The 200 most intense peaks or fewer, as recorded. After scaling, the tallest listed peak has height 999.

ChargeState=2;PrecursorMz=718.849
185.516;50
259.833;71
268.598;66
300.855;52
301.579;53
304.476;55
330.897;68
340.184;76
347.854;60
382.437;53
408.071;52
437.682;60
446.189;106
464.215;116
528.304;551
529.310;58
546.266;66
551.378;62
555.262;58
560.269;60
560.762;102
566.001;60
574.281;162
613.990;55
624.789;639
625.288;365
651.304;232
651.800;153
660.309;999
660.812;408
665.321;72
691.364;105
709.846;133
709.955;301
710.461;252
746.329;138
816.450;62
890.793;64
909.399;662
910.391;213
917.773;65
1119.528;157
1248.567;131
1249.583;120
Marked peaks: 340.184 internal PLE, 446.189 b5, 464.215 internal KGDY, 528.304 y5, 529.310 y5 M+1, 560.269 b11++, 574.281 b6, 624.789 b12++, 625.288 b12++ M+1, 651.304 b13-H2O++, 651.800 b13-H2O++ M+1, 660.309 b13++, 660.812 b13++ M+1, 691.364 y6, 709.846 precursor-H2O++, 746.329 b8, 909.399 b9, 1119.528 b11, 1248.567 b12
Top hit: SGETAKGDYPLEAV
Est. probability: 0.99
Modified residues: none
Formula: C62H97N15O24
Theoretical neutral mass: 1435.6831 Da
Matched intensity: 71%
From protein: Pyruvate kinase PKM (PKM, P14618)
Species: Homo sapiens
Neutral mass: 1435.683 Da

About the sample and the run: Source species: Homo sapiens. Conditions of this sample: material: peripheral blood mononuclear cells; clinical group: acute myeloid leukemia; extract: HLA-bound peptides (immunoprecipitation). Take into account that no protease digestion was applied to these peptides. Fragmentation technique: CID.